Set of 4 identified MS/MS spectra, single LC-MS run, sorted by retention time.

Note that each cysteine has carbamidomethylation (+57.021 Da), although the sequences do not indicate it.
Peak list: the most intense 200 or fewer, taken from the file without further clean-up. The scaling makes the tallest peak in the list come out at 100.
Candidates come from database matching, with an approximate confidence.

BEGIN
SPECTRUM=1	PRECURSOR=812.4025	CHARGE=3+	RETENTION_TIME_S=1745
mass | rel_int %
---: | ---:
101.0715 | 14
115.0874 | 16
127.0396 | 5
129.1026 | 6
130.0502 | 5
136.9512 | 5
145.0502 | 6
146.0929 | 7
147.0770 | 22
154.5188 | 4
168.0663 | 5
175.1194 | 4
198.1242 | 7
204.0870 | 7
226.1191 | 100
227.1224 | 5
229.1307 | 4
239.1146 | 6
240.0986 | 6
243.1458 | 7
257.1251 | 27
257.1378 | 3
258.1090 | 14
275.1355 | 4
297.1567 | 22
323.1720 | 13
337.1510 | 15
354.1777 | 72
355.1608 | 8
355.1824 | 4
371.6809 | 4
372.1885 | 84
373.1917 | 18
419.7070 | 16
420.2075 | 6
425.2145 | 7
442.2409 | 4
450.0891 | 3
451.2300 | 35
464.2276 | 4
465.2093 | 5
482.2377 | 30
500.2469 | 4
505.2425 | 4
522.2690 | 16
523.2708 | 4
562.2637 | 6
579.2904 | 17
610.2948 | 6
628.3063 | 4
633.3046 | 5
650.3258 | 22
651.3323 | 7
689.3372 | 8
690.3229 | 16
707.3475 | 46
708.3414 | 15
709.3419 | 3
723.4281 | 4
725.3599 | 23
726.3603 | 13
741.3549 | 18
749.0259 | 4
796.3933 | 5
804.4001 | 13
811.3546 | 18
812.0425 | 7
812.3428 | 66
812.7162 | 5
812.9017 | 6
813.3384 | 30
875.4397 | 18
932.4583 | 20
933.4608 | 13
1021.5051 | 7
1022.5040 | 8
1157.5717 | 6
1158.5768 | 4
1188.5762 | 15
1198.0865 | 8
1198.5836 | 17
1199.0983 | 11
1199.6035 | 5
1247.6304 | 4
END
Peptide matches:
1. QQPPQQPQQQPQPQAPQQPQQ picked at isotope +1 - 90%
Assignments: 101.0715: a1; 130.0502: y1-17; 147.0770: y1; 198.1242: QP-28 internal; 226.1191: QP internal; 227.1224: QP internal M+1; 229.1307: a2; 239.1146: b2-18; 240.0986: b2-17; 257.1251: b2; 258.1090: y2-17; 275.1355: y2; 297.1567: PQA internal; 323.1720: QPP internal; 337.1510: b3-17; 354.1777: b3; 355.1608: y3-17; 355.1824: b3 M+1; 372.1885: y3; 373.1917: y3 M+1; 425.2145: QPQA internal; 451.2300: b4; 482.2377: y4-18; 500.2469: y4; 522.2690: PQPQA internal; 523.2708: PQPQA internal M+1; 562.2637: b5-17; 579.2904: b5; 628.3063: y5; 650.3258: PQAPQQ internal; 651.3323: PQAPQQ internal M+1; 689.3372: b6-18; 690.3229: b6-17; 707.3475: b6; 725.3599: y6; 726.3603: y6 M+1; 796.3933: y7; 804.4001: b7; 932.4583: b8; 933.4608: b8 M+1; 1021.5051: y9; 1022.5040: y9 M+1; 1188.5762: b10

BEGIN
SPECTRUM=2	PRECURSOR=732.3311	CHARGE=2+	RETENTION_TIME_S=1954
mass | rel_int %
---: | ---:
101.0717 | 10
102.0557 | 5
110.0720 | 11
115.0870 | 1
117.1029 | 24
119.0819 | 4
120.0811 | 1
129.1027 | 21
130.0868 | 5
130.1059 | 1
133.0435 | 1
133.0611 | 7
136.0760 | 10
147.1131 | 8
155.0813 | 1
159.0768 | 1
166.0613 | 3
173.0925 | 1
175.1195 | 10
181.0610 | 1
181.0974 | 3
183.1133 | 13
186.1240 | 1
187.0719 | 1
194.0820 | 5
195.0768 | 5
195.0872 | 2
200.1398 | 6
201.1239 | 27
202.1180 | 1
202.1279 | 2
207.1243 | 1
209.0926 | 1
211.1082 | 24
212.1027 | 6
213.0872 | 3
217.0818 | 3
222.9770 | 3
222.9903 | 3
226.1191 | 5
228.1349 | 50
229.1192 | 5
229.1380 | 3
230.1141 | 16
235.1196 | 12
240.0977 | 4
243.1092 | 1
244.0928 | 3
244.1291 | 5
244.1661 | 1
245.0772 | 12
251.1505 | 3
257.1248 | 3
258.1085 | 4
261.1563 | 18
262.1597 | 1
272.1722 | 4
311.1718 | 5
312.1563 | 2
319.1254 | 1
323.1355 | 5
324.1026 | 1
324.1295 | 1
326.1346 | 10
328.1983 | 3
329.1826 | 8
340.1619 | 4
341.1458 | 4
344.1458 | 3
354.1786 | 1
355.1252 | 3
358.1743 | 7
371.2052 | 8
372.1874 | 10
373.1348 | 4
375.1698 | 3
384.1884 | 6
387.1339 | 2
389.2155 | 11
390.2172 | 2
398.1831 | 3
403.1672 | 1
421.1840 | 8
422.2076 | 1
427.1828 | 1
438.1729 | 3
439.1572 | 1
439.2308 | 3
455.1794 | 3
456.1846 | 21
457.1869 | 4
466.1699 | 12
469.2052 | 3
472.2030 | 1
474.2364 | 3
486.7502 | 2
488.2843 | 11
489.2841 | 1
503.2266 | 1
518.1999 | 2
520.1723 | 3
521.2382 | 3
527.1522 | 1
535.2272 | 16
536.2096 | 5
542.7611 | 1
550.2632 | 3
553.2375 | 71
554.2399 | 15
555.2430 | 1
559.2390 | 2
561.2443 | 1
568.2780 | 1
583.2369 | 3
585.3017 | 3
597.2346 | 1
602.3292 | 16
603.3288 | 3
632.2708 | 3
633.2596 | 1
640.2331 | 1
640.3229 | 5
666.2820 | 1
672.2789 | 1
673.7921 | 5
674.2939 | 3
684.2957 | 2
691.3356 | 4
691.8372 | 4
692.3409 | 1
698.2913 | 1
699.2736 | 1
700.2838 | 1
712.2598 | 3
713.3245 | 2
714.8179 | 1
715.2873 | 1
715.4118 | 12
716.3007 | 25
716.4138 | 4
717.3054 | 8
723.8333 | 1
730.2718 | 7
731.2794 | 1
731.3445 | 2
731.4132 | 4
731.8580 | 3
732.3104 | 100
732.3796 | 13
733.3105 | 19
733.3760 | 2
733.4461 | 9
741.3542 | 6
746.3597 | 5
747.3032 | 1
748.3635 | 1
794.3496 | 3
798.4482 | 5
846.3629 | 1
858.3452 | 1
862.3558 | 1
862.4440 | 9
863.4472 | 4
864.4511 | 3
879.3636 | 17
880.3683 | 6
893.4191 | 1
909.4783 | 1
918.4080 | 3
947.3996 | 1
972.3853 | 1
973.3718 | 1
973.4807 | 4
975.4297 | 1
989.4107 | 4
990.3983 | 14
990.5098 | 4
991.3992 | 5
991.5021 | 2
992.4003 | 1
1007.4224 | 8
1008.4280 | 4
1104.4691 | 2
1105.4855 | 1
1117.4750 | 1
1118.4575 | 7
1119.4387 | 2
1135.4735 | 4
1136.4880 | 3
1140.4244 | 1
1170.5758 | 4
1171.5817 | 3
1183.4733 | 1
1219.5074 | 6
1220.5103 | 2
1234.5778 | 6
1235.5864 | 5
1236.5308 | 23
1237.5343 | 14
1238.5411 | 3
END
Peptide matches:
1. VQTQQYYPHGEN - 99%
Assignments: 101.0717: Imm-Q; 102.0557: Imm-E; 110.0720: Imm-H; 133.0611: y1; 136.0760: Imm-Y; 159.0768: GE-28 internal; 187.0719: GE internal; 195.0872: HG internal; 200.1398: a2; 202.1180: QT-28 internal; 207.1243: PH-28 internal; 211.1082: b2-17; 212.1027: QT-18 internal; 228.1349: b2; 229.1380: b2 M+1; 230.1141: QT internal; 235.1196: PH internal; 244.0928: y2-18; 245.0772: y2-17; 257.1248: QQ internal; 311.1718: b3-18; 312.1563: b3-17; 319.1254: y3; 324.1295: HGE internal; 329.1826: b3; 340.1619: QTQ-18 internal; 358.1743: QTQ internal; 398.1831: YPH internal; 421.1840: PHGE internal; 438.1729: y4-18; 439.1572: y4-17; 439.2308: b4-18; 456.1846: y4; 457.1869: y4 M+1; 521.2382: TQQY internal; 535.2272: y5-18; 536.2096: y5-17; 553.2375: y5; 554.2399: y5 M+1; 555.2430: y5 M+2; 559.2390: y9-18^2; 561.2443: YYPH internal; 568.2780: b5-17; 585.3017: b5; 673.7921: y11-18^2; 674.2939: y11-18^2 M+1; 698.2913: y6-18; 699.2736: y6-17; 716.3007: y6; 717.3054: y6 M+1; 748.3635: b6; 879.3636: y7; 880.3683: y7 M+1; 893.4191: b7-18; 989.4107: y8-18; 990.3983: y8-17; 991.3992: y8-17 M+1; 992.4003: y8-17 M+2; 1007.4224: y8; 1008.4280: y8 M+1; 1117.4750: y9-18; 1118.4575: y9-17; 1135.4735: y9; 1219.5074: y10-17; 1220.5103: y10-17 M+1; 1236.5308: y10; 1237.5343: y10 M+1; 1238.5411: y10 M+2

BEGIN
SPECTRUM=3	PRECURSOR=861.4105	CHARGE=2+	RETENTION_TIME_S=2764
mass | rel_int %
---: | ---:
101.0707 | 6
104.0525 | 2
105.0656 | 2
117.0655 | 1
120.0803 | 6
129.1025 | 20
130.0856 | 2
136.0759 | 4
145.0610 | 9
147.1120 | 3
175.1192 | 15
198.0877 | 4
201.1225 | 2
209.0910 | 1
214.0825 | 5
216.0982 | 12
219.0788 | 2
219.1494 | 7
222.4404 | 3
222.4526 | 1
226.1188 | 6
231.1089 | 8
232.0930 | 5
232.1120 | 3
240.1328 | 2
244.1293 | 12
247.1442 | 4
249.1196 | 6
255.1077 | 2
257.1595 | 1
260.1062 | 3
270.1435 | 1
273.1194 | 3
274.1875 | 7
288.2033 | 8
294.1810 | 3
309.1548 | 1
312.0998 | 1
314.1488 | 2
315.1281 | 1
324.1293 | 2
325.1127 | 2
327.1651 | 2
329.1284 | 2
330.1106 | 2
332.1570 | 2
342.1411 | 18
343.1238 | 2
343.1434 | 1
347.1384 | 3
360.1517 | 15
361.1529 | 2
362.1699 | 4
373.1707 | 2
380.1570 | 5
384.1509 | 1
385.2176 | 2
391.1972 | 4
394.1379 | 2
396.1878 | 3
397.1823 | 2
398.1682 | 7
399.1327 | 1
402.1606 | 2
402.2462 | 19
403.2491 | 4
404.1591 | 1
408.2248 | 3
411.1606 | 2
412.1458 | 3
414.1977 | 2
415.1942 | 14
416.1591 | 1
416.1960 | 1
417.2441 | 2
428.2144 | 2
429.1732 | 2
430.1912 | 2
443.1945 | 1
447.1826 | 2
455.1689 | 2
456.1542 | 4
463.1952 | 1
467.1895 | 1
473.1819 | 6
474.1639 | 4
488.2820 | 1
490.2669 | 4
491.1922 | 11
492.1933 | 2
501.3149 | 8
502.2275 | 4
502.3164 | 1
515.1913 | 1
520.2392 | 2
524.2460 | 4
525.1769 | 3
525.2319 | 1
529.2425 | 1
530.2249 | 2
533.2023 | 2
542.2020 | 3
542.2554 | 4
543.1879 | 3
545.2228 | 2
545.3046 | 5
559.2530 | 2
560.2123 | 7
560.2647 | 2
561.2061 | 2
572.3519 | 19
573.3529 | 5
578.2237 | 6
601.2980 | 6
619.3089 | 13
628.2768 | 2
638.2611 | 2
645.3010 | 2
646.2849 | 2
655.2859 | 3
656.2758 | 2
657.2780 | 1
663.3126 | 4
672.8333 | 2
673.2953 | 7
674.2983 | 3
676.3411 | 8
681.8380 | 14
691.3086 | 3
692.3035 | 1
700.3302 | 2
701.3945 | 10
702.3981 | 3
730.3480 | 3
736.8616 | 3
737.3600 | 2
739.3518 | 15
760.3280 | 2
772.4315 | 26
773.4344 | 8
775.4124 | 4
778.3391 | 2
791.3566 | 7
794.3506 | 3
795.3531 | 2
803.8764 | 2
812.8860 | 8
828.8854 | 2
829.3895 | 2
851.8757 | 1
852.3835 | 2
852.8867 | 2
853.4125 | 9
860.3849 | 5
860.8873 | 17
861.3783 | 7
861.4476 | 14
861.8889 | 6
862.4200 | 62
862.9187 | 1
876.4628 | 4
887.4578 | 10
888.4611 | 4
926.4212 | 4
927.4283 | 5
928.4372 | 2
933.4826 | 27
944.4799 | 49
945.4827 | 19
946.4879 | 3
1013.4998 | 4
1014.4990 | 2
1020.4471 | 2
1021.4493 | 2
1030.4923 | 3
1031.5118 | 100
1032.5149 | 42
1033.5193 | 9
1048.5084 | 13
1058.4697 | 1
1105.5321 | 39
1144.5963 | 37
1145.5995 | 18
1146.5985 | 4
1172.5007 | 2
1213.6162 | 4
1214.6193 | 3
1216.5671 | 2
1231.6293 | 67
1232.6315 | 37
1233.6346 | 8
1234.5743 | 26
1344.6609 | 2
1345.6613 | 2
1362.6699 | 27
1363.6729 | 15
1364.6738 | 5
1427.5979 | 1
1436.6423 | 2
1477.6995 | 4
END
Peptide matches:
1. SGSQMSLSGDAEAVQVR - 99%
Assignments: 101.0707: Imm-Q; 104.0525: Imm-M; 117.0655: a2; 145.0610: b2; 175.1192: y1; 198.0877: SQ-18 internal; 201.1225: SL internal; 214.0825: b3-18; 216.0982: SQ internal; 219.0788: MS internal; 232.0930: b3; 232.1120: QM-28 internal; 255.1077: GSQ-18 internal; 257.1595: y2-17; 260.1062: QM internal; 273.1194: GSQ internal; 274.1875: y2; 329.1284: SQM-18 internal; 332.1570: a4; 342.1411: b4-18; 343.1238: b4-17; 343.1434: b4-18 M+1; 347.1384: SQM internal; 360.1517: b4; 361.1529: b4 M+1; 373.1707: LSGD internal; 385.2176: y3-17; 402.2462: y3; 403.2491: y3 M+1; 404.1591: GSQM internal; 428.2144: EAVQ internal; 463.1952: a5; 473.1819: b5-18; 474.1639: b5-17; 491.1922: b5; 492.1933: b5 M+1; 501.3149: y4; 502.3164: y4 M+1; 560.2123: b6-18; 572.3519: y5; 573.3529: y5 M+1; 578.2237: b6; 663.3126: a7; 672.8333: y13-18^2; 673.2953: b7-18; 674.2983: b7-18 M+1; 681.8380: y13^2; 691.3086: b7; 701.3945: y6; 702.3981: y6 M+1; 736.8616: y14-18^2; 737.3600: y14-18^2 M+1; 760.3280: b8-18; 772.4315: y7; 773.4344: y7 M+1; 778.3391: b8; 887.4578: y8; 888.4611: y8 M+1; 944.4799: y9; 945.4827: y9 M+1; 946.4879: y9 M+2; 1013.4998: y10-18; 1014.4990: y10-18 M+1; 1031.5118: y10; 1032.5149: y10 M+1; 1033.5193: y10 M+2; 1144.5963: y11; 1145.5995: y11 M+1; 1146.5985: y11 M+2; 1213.6162: y12-18; 1214.6193: y12-18 M+1; 1231.6293: y12; 1232.6315: y12 M+1; 1233.6346: y12 M+2; 1344.6609: y13-18; 1345.6613: y13-18 M+1; 1362.6699: y13; 1363.6729: y13 M+1; 1364.6738: y13 M+2

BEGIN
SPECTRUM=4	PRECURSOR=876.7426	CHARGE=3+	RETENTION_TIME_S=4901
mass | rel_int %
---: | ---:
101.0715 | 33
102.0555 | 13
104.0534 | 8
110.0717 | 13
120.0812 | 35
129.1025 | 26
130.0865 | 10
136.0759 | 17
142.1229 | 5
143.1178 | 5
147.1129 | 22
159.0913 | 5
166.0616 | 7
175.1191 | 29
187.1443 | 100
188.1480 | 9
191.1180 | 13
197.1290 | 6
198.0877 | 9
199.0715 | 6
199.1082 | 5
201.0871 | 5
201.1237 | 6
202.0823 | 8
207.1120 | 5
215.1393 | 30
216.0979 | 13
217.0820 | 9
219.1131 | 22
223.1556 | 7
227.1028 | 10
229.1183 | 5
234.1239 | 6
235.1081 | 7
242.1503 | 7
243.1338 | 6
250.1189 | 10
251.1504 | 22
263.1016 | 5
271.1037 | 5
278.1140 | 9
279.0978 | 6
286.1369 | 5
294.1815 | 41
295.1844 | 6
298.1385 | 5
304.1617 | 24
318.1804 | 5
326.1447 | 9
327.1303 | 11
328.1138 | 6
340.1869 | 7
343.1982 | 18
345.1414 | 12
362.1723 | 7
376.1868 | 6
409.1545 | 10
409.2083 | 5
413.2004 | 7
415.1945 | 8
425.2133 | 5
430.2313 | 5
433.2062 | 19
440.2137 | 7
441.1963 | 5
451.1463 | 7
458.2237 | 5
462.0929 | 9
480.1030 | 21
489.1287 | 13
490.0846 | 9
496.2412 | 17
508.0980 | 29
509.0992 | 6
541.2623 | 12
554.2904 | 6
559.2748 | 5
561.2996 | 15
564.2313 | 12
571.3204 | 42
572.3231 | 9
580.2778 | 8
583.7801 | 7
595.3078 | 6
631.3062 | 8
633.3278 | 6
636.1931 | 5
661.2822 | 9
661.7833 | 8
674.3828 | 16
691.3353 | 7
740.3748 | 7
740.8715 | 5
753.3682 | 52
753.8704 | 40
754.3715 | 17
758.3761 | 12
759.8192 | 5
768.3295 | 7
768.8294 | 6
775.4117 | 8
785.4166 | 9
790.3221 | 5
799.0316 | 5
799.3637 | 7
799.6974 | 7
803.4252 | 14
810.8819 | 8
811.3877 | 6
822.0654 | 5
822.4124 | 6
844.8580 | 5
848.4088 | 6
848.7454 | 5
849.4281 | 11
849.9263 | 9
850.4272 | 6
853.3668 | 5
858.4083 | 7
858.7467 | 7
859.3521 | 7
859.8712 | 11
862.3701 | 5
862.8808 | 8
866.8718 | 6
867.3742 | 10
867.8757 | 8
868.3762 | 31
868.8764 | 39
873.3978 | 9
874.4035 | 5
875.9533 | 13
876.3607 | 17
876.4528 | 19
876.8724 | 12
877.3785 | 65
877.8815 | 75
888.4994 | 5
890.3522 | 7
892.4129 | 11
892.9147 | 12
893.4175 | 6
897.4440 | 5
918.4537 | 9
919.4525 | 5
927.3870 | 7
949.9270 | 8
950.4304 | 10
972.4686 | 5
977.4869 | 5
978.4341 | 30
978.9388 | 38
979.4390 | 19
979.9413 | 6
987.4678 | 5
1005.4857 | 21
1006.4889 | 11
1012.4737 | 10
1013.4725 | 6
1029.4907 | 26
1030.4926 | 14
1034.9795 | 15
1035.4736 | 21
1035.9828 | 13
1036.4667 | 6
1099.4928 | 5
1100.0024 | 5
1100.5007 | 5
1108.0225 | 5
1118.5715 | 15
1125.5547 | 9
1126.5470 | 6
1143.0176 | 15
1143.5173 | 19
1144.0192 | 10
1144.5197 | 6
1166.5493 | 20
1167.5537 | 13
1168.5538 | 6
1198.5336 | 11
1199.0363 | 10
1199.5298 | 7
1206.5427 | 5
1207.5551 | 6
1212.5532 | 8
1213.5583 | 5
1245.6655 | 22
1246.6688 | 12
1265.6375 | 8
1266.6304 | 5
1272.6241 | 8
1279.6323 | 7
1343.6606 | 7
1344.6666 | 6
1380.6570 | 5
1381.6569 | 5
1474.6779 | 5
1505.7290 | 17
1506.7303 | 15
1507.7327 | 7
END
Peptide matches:
1. TIQSELGDYDPELHGVDYVSDFK picked at isotope +1 - 90%
Assignments: 101.0715: Imm-Q; 102.0555: Imm-E; 110.0717: Imm-H; 120.0812: Imm-F; 129.1025: y1-18; 130.0865: y1-17; 136.0759: Imm-Y; 147.1129: y1; 187.1443: a2; 188.1480: a2 M+1; 197.1290: b2-18; 215.1393: b2; 294.1815: y2; 295.1844: y2 M+1; 327.1303: QSE-18 internal; 340.1869: PEL internal; 343.1982: b3; 345.1414: QSE internal; 409.2083: y3; 413.2004: b4-17; 430.2313: b4; 451.1463: GDYD internal; 458.2237: IQSE internal; 496.2412: y4; 541.2623: b5-18; 559.2748: b5; 583.7801: y10^2; 595.3078: y5; 753.3682: y13^2; 753.8704: y13^2 M+1; 754.3715: y13^2 M+2; 758.3761: y6; 810.8819: y14^2; 811.3877: y14^2 M+1; 873.3978: y7; 874.4035: y7 M+1; 892.4129: y15^2; 892.9147: y15^2 M+1; 893.4175: y15^2 M+2; 949.9270: y16^2; 950.4304: y16^2 M+1; 972.4686: y8; 978.4341: y17^2; 978.9388: y17^2 M+1; 979.4390: y17^2 M+2; 979.9413: y17^2 M+3; 1029.4907: y9; 1030.4926: y9 M+1; 1034.9795: y18^2; 1035.4736: y18^2 M+1; 1035.9828: y18^2 M+2; 1099.4928: y19^2; 1100.0024: y19^2 M+1; 1100.5007: y19^2 M+2; 1143.0176: y20^2; 1143.5173: y20^2 M+1; 1144.0192: y20^2 M+2; 1144.5197: y20^2 M+3; 1166.5493: y10; 1167.5537: y10 M+1; 1168.5538: y10 M+2; 1198.5336: y21-17^2; 1199.0363: y21-17^2 M+1; 1199.5298: y21-17^2 M+2; 1279.6323: y11; 1505.7290: y13; 1506.7303: y13 M+1; 1507.7327: y13 M+2

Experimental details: The sample is from Homo sapiens. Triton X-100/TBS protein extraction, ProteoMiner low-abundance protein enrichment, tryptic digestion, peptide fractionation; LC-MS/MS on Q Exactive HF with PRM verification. Recorded for this sample: material: bladder tissue; method: LC-MS/MS, Q Exactive HF. The technique used to fragment the peptides was HCD.